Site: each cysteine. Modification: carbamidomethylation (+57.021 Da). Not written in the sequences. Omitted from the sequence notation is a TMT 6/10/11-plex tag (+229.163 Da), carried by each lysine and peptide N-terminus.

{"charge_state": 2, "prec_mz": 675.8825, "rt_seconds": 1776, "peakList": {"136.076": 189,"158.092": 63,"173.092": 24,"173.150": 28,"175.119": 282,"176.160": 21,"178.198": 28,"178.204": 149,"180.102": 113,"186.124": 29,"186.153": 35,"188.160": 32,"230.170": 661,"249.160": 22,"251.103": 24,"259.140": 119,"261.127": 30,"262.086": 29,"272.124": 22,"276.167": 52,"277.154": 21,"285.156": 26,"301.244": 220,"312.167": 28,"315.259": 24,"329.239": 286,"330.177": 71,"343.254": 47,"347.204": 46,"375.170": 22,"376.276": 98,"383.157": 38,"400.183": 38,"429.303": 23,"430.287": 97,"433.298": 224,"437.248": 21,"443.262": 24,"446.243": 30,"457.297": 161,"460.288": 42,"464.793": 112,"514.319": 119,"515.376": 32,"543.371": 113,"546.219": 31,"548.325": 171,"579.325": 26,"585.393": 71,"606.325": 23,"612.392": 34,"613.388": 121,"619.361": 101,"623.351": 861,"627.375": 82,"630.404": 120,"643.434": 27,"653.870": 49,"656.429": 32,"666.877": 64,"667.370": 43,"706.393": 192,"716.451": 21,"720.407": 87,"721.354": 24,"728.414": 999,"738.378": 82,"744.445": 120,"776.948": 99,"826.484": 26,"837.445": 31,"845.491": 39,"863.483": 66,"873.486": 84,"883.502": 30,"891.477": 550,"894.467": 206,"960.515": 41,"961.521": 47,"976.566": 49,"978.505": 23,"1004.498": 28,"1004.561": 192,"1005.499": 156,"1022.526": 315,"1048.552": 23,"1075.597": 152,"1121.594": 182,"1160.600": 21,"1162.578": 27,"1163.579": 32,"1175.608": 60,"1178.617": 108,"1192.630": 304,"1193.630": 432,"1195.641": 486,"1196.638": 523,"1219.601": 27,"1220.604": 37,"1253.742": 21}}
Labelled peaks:
175.12,y1 +R
276.17,y2 +T
347.20,y3 +A
460.29,y4 +L
623.35,y5 +Y
738.38,y6 +D
837.45,y7 +V
894.47,y8 +G
1022.53,y9 +Q
329.24,b1 +V
457.30,b2 +Q
514.32,b3 +G
613.39,b4 +V
728.41,b5 +D
891.48,b6 +Y
1004.56,b7 +L
1075.60,b8 +A
158.09,y1-NH3
259.14,y2-NH3
330.18,y3-NH3
443.26,y4-NH3
606.33,y5-NH3
721.35,y6-NH3
1005.50,y9-NH3
301.24,a1
429.30,a2
585.39,a4
863.48,a6
976.57,a7
666.88,parent-H2O^2
667.37,parent-NH3^2
173.09,internal-AT
249.16,internal-YL-CO
272.12,internal-GVD
277.15,internal-YL
285.16,internal-QGV
400.18,internal-QGVD
136.08,imm Y
230.17,whole tag
Rank 1: VQGVDYLATR 99%
Mods: only the fixed ones
Calculated mass: 1349.7506 Da
Mass error: -0.1 ppm
Explained intensity: 56%
Cleavages seen: 9 of 9
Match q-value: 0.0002
Observed mass: 1349.750 Da
Order taken from the database: none

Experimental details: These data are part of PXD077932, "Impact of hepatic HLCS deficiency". This one is from Mus musculus. The sample: run type: fraction series; material: liver; genotype: Hlcs floxed; time: 24 h fasted; tmt mix: eGFP-injected control and iCre-injected Hlcs liver knockout; fraction: 1. Protease used: trypsin. MS/MS on Orbitrap Fusion Lumos, fragmentation by HCD.